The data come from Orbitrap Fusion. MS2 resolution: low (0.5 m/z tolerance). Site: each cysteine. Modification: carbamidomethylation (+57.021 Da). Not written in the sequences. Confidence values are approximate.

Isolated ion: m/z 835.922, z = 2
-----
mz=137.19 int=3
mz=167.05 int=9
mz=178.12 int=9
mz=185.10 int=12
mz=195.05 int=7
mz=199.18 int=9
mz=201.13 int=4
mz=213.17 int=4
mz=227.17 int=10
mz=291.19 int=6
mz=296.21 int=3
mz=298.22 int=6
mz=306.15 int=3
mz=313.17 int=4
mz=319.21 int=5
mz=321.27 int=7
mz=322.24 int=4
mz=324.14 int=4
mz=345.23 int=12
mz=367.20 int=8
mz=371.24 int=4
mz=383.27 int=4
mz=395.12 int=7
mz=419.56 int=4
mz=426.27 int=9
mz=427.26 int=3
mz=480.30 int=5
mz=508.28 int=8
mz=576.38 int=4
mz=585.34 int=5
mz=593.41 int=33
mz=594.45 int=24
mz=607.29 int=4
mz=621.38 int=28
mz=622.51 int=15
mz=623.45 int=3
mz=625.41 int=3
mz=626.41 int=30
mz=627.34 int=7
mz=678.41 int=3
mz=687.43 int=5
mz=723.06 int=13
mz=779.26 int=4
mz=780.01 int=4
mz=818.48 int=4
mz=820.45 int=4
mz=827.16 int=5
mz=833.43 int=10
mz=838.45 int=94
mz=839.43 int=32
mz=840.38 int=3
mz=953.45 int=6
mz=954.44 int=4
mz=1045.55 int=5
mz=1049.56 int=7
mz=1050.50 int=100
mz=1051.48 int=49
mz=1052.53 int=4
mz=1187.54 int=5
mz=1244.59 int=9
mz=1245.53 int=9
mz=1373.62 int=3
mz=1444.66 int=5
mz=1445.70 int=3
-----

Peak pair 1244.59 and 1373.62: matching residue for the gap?
With a residue mass of 129.04, glutamate (E) matches the gap of 129.03.

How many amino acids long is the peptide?
15 residues in total.

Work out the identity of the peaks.
- y1-H2O+, 167.05
- y1+, 185.10
- a2+, 199.18
- b2+, 227.17
- y2-NH3+, 296.21
- b3+, 298.22
- y2+, 313.17
- y3+, 426.27
- b4+, 427.26
- a6+, 593.41
- b6+, 621.38
- b6+ 13C, 622.51
- y5+, 626.41
- y5+ 13C, 627.34
- y12++, 687.43
- y13++, 723.06
- y7-H2O+, 820.45
- b8+, 833.43
- y7+, 838.45
- y7+ 13C, 839.43
- y8+, 953.45
- y8+ 13C, 954.44
- b10+, 1045.55
- y9+, 1050.50
- y9+ 13C, 1051.48
- y10+, 1187.54
- y11+, 1244.59
- b12+, 1245.53
- y12+, 1373.62
- y13+, 1444.66
- y13+ 13C, 1445.70

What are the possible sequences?
#1 LLAEGHPDPDAELQR[+10.0083] | very high, 99%

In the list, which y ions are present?
y1, y2, y3, y5, y7, y8, y9, y10, y11, y12 and y13.

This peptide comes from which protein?
RNA-binding protein 25 (RBM25, P49756), residues 550 to 564.